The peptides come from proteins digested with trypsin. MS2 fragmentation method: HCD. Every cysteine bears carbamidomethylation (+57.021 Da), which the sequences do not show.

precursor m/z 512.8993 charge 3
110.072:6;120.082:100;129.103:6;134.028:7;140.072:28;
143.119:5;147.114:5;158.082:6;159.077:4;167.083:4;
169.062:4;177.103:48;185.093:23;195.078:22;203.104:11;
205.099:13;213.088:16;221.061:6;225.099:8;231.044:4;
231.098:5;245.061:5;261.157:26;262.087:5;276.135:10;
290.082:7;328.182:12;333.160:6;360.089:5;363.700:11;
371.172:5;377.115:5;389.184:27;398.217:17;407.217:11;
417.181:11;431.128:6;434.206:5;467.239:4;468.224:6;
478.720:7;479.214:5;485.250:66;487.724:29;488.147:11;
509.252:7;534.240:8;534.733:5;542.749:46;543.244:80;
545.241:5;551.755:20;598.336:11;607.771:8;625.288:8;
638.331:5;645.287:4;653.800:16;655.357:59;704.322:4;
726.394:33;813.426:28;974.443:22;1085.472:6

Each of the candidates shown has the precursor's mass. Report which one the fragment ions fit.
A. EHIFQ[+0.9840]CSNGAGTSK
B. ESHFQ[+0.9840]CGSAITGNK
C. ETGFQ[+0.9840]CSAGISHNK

C: ETGFQ[+0.9840]CSAGISHNK.

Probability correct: 0.99
Fragment ions: 120.082 Imm-F, 543.244 y10-NH3++, 485.250 y4, 655.357 y6, 177.103 internal-GF-CO, 542.749 y10-H2O++, 726.394 y7, 813.426 y8, 261.157 y2, 551.755 y10++, 398.217 y3, 653.800 y12++, 213.088 b2-H2O, 205.099 internal-GF, 328.182 y6++, 417.181 b4-H2O, 598.336 y5, 407.217 y8++, 363.700 y7++, 203.104 a2, 625.288 y11++, 225.099 internal-SH, 290.082 internal-Q[+0.9840]C, 478.720 y9-NH3++, 110.072 Imm-H, 468.224 y4-NH3, 129.103 y1-H2O, 1085.472 y10-NH3, 147.114 y1, 262.087 internal-Q[+0.9840]C-CO, 377.115 internal-Q[+0.9840]CS, 638.331 y6-NH3, 231.098 b2, 704.322 y13++, 645.287 y12-NH3++, 467.239 y4-H2O, 159.077 internal-TG